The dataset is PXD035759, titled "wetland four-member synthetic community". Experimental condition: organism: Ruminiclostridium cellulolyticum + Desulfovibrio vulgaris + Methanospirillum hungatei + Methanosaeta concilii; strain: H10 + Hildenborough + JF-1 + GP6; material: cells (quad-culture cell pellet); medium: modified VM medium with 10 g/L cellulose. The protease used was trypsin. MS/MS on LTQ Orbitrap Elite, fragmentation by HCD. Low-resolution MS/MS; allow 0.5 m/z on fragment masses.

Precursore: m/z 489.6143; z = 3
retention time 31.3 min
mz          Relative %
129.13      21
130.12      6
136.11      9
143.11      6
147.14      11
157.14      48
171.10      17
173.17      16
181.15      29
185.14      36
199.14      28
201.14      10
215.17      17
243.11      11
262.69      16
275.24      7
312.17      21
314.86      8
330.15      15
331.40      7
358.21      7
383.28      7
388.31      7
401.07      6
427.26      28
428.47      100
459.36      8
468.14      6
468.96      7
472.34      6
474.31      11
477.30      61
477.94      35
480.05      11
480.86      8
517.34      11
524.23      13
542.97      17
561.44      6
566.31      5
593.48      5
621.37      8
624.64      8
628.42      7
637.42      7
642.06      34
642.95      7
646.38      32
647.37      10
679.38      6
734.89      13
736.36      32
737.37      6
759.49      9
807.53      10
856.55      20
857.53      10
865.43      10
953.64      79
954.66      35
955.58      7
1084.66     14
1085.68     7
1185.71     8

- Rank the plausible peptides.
  IAPTMPPIEELKK [0.99]

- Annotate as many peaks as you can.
  y1-H2O at 129.13, y1 at 147.14, a2 at 157.14, b2 at 185.14, y2 at 275.24, b4 at 383.28, y3 at 388.31, y11+++ or y7++ at 428.47, y8++ at 477.30, y4 at 517.34, y9++ at 542.97, y5-H2O at 628.42, y11++ at 642.06, y5 at 646.38, y5 iso1 at 647.37, y6 at 759.49, y7 at 856.55, y7 iso1 at 857.53, y8 at 953.64, y8 iso1 at 954.66, y9 at 1084.66, y9 iso1 at 1085.68, y10 at 1185.71

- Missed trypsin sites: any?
  The peptide has 1, after K12.

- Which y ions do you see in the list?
  y1, y2, y3, y4, y5, y6, y7, y8, y9, y10 and y11.

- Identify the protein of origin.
  Putative transcriptional regulator, GntR family (Ccel_0722, B8I7U4, Ruminiclostridium cellulolyticum), residues 393 to 405.

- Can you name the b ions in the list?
  b2 and b4.